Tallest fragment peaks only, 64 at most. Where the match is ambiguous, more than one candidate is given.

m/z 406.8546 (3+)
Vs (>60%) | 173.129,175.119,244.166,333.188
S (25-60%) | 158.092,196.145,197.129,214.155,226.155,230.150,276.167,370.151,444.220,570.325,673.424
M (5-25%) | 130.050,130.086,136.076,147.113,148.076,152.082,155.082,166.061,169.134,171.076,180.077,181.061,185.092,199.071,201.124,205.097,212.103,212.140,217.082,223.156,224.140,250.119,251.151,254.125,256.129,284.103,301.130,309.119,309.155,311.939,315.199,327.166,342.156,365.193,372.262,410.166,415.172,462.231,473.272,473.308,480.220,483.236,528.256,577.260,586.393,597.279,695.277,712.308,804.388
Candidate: (cam)-GYHLNDEGTR
Confidence: leaning, 65%
Also possible: GYH(cam)LNDEGTR [doubtful, 5%]
Ions assigned (first sequence): 136.076 Y immonium; 158.092 y1-NH3; 175.119 y1; 250.119 a2; 276.167 y2; 333.188 y3; 365.193 HLN internal; 415.172 b3; 444.220 y4-H2O; 462.231 y4; 480.220 HLND internal; 528.256 b4; 577.260 y5; 804.388 y7

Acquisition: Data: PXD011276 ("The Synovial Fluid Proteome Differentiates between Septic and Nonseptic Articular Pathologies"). Species: Equus caballus. Sample conditions: material: synovial fluid; health: osteochondrosis; extract: ProteoMiner low-abundance protein enrichment, on-bead tryptic digest. The proteins underwent trypsin digestion. The peptides were measured on Q Exactive.